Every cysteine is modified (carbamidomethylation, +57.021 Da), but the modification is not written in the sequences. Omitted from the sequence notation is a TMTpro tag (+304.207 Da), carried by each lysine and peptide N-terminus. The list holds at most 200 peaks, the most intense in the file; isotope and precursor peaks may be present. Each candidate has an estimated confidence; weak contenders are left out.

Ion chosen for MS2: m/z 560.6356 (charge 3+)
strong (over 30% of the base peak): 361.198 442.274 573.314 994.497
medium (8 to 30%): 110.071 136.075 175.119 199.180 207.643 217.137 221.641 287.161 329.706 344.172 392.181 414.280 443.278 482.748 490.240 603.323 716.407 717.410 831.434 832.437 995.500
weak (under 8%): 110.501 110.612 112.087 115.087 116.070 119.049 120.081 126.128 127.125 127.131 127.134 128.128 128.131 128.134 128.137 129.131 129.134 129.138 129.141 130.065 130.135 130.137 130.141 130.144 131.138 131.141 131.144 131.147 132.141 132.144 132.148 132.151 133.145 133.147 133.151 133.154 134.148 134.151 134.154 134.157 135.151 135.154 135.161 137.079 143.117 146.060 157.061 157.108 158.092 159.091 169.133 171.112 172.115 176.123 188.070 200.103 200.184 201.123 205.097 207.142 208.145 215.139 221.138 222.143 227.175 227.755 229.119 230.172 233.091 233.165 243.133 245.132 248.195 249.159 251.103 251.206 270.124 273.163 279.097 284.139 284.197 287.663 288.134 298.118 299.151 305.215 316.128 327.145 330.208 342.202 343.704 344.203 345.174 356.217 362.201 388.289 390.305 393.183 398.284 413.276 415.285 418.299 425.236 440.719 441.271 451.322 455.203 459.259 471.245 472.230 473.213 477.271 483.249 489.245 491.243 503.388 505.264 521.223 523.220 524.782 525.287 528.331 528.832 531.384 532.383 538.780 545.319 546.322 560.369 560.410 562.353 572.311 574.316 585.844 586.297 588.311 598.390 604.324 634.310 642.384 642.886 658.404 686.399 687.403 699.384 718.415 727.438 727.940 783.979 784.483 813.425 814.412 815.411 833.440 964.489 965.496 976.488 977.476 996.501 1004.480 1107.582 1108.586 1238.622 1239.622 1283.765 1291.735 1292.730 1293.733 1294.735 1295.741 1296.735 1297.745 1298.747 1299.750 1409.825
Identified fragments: {"175.119": "y1 +R", "361.198": "y2 +W", "490.240": "y3 +E", "603.323": "y4 +I", "716.407": "y5 +L", "831.434": "y6 +D", "994.497": "y7 +Y", "1107.582": "y8 +I", "1238.622": "y9 +M", "442.274": "b1 +H", "221.641": "b1++", "573.314": "b2 +M", "287.161": "b2++", "686.399": "b3 +I", "343.704": "b3++", "425.236": "b4++ +Y", "964.489": "b5 +D", "482.748": "b5++", "157.108": "y1-H2O", "158.092": "y1-NH3", "344.172": "y2-NH3", "472.230": "y3-H2O", "473.213": "y3-NH3", "586.297": "y4-NH3", "699.384": "y5-NH3", "813.425": "y6-H2O", "814.412": "y6-NH3", "976.488": "y7-H2O", "977.476": "y7-NH3", "489.245": "y7-NH3++", "414.280": "a1", "545.319": "a2", "658.404": "a3", "199.180": "internal LI-CO", "201.123": "internal DL-CO", "215.139": "internal IE-CO", "217.137": "internal MI-CO", "227.175": "internal LI", "229.119": "internal DL", "243.133": "internal IE", "245.132": "internal MI", "251.103": "internal YD-CO", "279.097": "internal YD", "288.134": "internal EW-CO", "298.118": "internal EW-H2O", "316.128": "internal EW", "342.202": "internal DLI", "356.217": "internal LIE", "392.181": "internal IYD", "471.245": "internal DLIE", "505.264": "internal IYDL", "523.220": "internal MIYD", "110.071": "immonium H", "112.087": "immonium R-NH3", "136.075": "immonium Y", "159.091": "immonium W", "305.215": "cleaved tag", "126.128": "reporter", "127.125": "reporter", "127.131": "reporter", "127.134": "reporter", "128.128": "reporter", "128.131": "reporter", "128.134": "reporter", "128.137": "reporter", "129.131": "reporter", "129.134": "reporter", "129.138": "reporter", "129.141": "reporter", "130.135": "reporter", "130.137": "reporter", "130.141": "reporter", "130.144": "reporter", "131.138": "reporter", "131.141": "reporter", "131.144": "reporter", "131.147": "reporter", "132.141": "reporter", "132.144": "reporter", "132.148": "reporter", "132.151": "reporter", "133.145": "reporter", "133.147": "reporter", "133.151": "reporter", "133.154": "reporter", "134.148": "reporter", "134.151": "reporter", "134.154": "reporter", "134.157": "reporter", "135.151": "reporter", "135.154": "reporter", "135.161": "reporter", "137.079": "immonium Y 13C", "176.123": "y1 13C", "200.184": "internal LI-CO 13C", "222.143": "b1++ 13C", "287.663": "b2++ 13C", "344.203": "b3++ 13C", "345.174": "y2-NH3 13C", "362.201": "y2 13C", "393.183": "internal IYD 13C", "415.285": "a1 13C", "443.278": "b1 13C", "483.249": "b5++ 13C", "491.243": "y3 13C", "546.322": "a2 13C", "574.316": "b2 13C", "604.324": "y4 13C", "687.403": "b3 13C", "717.410": "y5 13C", "718.415": "y5 13C2", "815.411": "y6-NH3 13C", "832.437": "y6 13C", "833.440": "y6 13C2", "965.496": "b5 13C", "995.500": "y7 13C", "996.501": "y7 13C2", "1108.586": "y8 13C", "1239.622": "y9 13C"}
Leading candidate: HMIYDLIEWR (confident)
Modified residues: only the fixed ones; Precursor mass error: +1.4 ppm; Matched intensity: 81%; Backbone bonds with an ion: 9 of 9; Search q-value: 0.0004; Protein match: Dedicator of cytokinesis protein 1 (DOCK1, Q14185); Organism: Homo sapiens; Neutral mass: 1678.885 Da; Stretches of unproven order: none

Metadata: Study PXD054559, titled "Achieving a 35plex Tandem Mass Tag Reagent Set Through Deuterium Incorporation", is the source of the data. organism=Homo sapiens. The enzyme used for digestion was trypsin. Fragmented by HCD.